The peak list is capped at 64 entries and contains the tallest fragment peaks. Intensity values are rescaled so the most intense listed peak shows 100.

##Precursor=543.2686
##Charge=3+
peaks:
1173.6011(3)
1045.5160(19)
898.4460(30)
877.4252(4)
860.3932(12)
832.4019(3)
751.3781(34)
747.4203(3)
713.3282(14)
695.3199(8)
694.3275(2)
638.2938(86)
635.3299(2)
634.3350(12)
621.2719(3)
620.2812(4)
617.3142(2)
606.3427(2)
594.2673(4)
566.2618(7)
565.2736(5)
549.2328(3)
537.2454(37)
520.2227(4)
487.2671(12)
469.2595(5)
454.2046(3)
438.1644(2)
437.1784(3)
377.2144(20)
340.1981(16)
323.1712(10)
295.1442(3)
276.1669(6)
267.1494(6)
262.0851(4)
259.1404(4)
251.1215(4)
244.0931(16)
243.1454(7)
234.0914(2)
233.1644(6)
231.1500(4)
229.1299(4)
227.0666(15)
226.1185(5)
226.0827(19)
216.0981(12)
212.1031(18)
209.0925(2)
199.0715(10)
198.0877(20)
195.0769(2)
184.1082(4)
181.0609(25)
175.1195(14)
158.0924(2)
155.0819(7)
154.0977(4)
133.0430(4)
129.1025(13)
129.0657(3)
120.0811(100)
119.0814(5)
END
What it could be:
* QDPNKFFITC[Carbamidomethyl]TTR (99%)
Modified residues: carbamidomethylation on C10
Order taken from the database: Q1-D2, P3-N4
Assigned peaks:
* 120.0811 = F immonium
* 638.2938 = y5+
* 537.2454 = y4+
* 751.3781 = y6+
* 898.4460 = y7+
* 377.2144 = y3+
* 226.0827 = b2-H2O+
* 1045.5160 = y8+
* 212.1031 = internal-PN
* 340.1981 = internal-PNK
* 244.0931 = b2+
* 227.0666 = b2-NH3+
* 713.3282 = b6-NH3+
* 175.1195 = y1+
* 216.0981 = a2+
* 860.3932 = b7-NH3+
* 634.3350 = internal-PNKFF
* 487.2671 = internal-PNKF
* 566.2618 = b5-NH3+
* 243.1454 = internal-NK
* 276.1669 = y2+
* 267.1494 = internal-FF-CO
* 565.2736 = b5-H2O+
* 620.2812 = y5-H2O+
* 184.1082 = internal-PN-CO
* 259.1404 = y2-NH3+
* 520.2227 = y4-NH3+
* 262.0851 = internal-TC[Carbamidomethyl]
* 133.0430 = C(cam) immonium
* 877.4252 = b7+
* 295.1442 = internal-FF
* 747.4203 = internal-PNKFFI
* 621.2719 = y5-NH3+
* 1173.6011 = y9+
* 437.1784 = b4-H2O+
* 234.0914 = internal-TC[Carbamidomethyl]-CO
* 635.3299 = y10-H2O++
* 438.1644 = b4-NH3+
* 158.0924 = y1-NH3+

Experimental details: The study's record names Leishmania tarentolae and Trypanosoma cruzi cruzi. For these measurements the instrument was Q Exactive.